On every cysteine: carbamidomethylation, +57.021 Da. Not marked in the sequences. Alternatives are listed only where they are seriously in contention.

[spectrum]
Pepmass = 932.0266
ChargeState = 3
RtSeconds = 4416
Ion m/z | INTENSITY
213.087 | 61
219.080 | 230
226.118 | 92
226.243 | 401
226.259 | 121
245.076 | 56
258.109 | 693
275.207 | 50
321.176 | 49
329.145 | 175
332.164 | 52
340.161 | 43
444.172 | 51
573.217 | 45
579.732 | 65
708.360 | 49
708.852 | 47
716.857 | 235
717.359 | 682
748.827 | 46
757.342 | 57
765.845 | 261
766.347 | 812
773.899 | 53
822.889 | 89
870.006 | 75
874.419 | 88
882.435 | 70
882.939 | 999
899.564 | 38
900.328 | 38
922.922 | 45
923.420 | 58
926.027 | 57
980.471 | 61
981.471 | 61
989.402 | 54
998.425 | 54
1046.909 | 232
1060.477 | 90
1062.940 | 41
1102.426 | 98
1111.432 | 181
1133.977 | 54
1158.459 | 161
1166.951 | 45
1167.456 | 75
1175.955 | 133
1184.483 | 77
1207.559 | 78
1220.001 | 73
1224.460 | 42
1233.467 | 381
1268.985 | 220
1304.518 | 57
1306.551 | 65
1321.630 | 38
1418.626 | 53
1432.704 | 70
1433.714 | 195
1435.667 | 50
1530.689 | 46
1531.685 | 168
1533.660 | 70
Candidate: DAAADEEDDDDVDLFGEET[+79.9663]EEEKK (0.99)
Mods: phosphorylation on T19; Chemical formula: C110H165N26O57P; Theoretical neutral mass: 2793.0549 Da; Precursor mass error: +1.1 ppm; Matched intensity: 37%; Order not shown by the fragments: D1-A2, D9-F15, G16-E22
Peak assignments: {"275.207": "y2", "1158.459": "y9", "579.732": "y9^2+", "989.402": "y16^2+", "1046.909": "y17^2+", "1111.432": "y18^2+", "1175.955": "y19^2+", "1233.467": "y20^2+", "1268.985": "y21^2+", "1304.518": "y22^2+", "870.006": "y22^3+", "258.109": "b3", "329.145": "b4", "444.172": "b5", "573.217": "b6", "874.419": "y7-98", "1060.477": "y9-98", "1207.559": "y10-98", "1435.667": "y12-98", "1102.426": "y18-18^2+", "1166.951": "y19-18^2+", "1184.483": "y20-98^2+", "1224.460": "y20-18^2+", "1220.001": "y21-98^2+", "926.027": "parent-18^3+", "1167.456": "y19-18^2+ iso1"}

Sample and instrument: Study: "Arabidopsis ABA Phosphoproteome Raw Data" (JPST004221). Sample from Arabidopsis thaliana. The study tracks how the Arabidopsis phosphoproteome responds to abscisic acid over time in shoots and roots. Two-week-old wild-type Col-0 seedlings were treated with 50 µM ABA for 0, 15, 30 and 90 min, with three independent biological replicates per condition. Recorded for this sample: strain: Col-0; genotype: wild type; material: root; treatment: abscisic acid (ABA); dose: 50 µM; time: 0 min; extract: phosphopeptide enrichment (HAMMOC). The digesting enzyme was trypsin. Instrument: Q Exactive, HCD.